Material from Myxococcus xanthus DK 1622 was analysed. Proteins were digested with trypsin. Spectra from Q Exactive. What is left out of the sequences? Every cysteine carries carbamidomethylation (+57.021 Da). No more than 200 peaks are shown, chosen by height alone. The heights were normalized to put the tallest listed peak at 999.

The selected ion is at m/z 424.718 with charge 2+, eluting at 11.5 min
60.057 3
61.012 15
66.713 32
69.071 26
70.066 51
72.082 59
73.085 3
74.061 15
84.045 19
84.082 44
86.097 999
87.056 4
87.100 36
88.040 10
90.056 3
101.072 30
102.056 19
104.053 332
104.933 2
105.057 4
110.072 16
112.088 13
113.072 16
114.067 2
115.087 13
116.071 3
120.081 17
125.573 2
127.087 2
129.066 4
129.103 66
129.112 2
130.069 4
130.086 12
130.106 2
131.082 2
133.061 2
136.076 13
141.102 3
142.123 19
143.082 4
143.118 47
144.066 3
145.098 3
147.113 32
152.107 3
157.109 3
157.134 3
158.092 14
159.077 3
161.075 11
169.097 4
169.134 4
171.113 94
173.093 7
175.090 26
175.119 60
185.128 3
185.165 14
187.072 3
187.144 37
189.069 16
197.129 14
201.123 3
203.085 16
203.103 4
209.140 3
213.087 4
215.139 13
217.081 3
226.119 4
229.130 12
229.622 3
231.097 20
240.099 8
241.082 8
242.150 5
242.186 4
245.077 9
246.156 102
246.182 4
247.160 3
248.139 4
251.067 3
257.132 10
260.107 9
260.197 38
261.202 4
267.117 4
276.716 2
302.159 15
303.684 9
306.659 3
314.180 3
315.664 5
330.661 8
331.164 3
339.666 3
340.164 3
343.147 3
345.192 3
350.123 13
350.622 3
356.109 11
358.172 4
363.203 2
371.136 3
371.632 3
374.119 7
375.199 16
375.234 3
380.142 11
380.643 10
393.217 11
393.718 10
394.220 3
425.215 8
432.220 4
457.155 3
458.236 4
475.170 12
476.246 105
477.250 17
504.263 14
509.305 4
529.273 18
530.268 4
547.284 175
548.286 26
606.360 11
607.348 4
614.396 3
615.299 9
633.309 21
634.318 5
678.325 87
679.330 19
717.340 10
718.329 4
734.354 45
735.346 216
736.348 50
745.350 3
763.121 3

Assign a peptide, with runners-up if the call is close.
LGMATEAR (confidence 0.99)

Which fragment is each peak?
74.061: immonium T
84.045: immonium E-H2O
86.097: immonium L/I
87.100: immonium L/I isotope
102.056: immonium E
104.053: immonium M
105.057: immonium M isotope
112.088: immonium R-NH3
129.112: immonium R
143.118: a2
145.098: internal AT-CO
157.109: y1-H2O
158.092: y1-NH3
161.075: internal GM-CO
171.113: b2
173.093: internal AT
175.090: internal MA-CO
175.119: y1
189.069: internal GM
203.085: internal MA
203.103: internal TE-CO
213.087: internal TE-H2O
229.130: y2-NH3
229.622: y4-H2O 2+
231.097: internal TE
246.156: y2
247.160: y2 isotope
260.107: internal GMA
330.661: y6-H2O 2+
331.164: y6-H2O 2+ isotope
339.666: y6 2+
358.172: y3-NH3
375.199: y3
458.236: y4-H2O
476.246: y4
477.250: y4 isotope
529.273: y5-H2O
547.284: y5
548.286: y5 isotope
678.325: y6
679.330: y6 isotope
717.340: y7-H2O
735.346: y7
736.348: y7 isotope